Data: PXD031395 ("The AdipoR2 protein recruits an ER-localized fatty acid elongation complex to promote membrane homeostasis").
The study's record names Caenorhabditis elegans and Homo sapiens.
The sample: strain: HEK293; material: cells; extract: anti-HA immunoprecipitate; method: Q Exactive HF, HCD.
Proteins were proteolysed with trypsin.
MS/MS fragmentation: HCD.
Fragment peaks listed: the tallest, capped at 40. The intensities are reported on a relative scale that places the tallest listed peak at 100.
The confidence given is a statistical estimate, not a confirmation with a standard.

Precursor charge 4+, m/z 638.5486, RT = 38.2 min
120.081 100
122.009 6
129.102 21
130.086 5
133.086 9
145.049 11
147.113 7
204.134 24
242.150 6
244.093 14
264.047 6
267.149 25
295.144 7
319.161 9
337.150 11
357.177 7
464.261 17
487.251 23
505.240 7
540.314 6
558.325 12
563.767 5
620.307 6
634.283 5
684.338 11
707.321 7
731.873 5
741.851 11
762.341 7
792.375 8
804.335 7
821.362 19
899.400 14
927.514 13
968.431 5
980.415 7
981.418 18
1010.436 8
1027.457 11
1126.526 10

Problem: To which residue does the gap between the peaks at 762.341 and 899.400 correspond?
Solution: The peaks are 137.059 apart, matching histidine (H) with residue mass 137.059.

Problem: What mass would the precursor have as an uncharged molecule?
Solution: 2550.165 Da, obtained as 4 × (m/z − 1.00728).

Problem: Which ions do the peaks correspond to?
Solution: y(1) +K 147.113; y(2) +G 204.134; y(3) +D 319.161; y(4) +W 505.240; y(5) +E 634.283; y(6) +Q 762.341; y(7) +H 899.400; y(8) +Q 1027.457; y(9) +V 1126.526; y(9)²⁺ 563.767; y(10)²⁺ +L 620.307; y(12)²⁺ +GA 684.338; y(13)²⁺ +D 741.851; y(14)²⁺ +T 792.375; b(5) 558.325; b(6) +C(mmts) 707.321; b(7) +N 821.362; b(8) +F 968.431; y(1)-H2O 129.102; y(1)-NH3 130.086; y(8)-NH3 1010.436; b(5)-H2O 540.314; b(7)-NH3 804.335; internal-GAL 242.150; internal-DGA 244.093; internal-C(mmts)N 264.047; internal-DGAL 357.177; F immonium 120.081

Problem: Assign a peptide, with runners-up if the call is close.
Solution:
1) KTQTVC(mmts)NFTDGALVQHQEWDGK	0.99

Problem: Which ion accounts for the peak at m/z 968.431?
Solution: m/z 968.431 is due to b(8), that is, the first 8 residues (KTQTVCNF), charge 1+.

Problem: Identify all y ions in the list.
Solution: y1, y2, y3, y4, y5, y6, y7, y8, y9, y10, y12, y13 and y14.

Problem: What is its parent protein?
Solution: Fatty acid-binding protein 5 (FABP5, Q01469, Homo sapiens), residues 82 to 103.